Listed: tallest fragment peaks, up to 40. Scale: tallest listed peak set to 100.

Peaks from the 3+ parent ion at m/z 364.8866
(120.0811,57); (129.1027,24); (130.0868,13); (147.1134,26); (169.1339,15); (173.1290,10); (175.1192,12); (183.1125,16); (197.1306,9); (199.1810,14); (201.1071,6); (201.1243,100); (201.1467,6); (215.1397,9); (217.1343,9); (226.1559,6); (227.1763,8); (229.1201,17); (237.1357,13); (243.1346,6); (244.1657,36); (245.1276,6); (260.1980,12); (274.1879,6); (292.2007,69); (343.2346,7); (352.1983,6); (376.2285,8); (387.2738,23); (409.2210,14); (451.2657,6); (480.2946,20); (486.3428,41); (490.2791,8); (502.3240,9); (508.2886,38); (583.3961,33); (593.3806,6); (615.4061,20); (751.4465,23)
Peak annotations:
129.1027	y1-H2O+
130.0868	y1-NH3+
147.1134	y1+
201.1243	a2+
226.1559	y2-H2O+
229.1201	b2+
244.1657	y2+
343.2346	y3+
352.1983	int(TIH)
376.2285	y7++
409.2210	int(GTIH)
451.2657	int(TIHV)
480.2946	y4+
490.2791	y9++
593.3806	y5+
751.4465	y7+
ID: LDLGTIHVPK, probability 0.99
Mods: none | Chemical formula: C50H85N13O14 | Calculated mass: 1091.6339 Da | Bonds covered: 8 of 9 | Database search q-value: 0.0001

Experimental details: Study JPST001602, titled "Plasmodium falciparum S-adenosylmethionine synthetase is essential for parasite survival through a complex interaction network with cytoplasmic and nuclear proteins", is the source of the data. Experimental condition: organism: Plasmodium falciparum; strain: NF54; extract: streptavidin pull-down of biotinylated proteins; method: nanoLC-MS/MS Orbitrap Exploris 480 DDA positive mode. Protease for the digest: trypsin. Peptides were fragmented with HCD.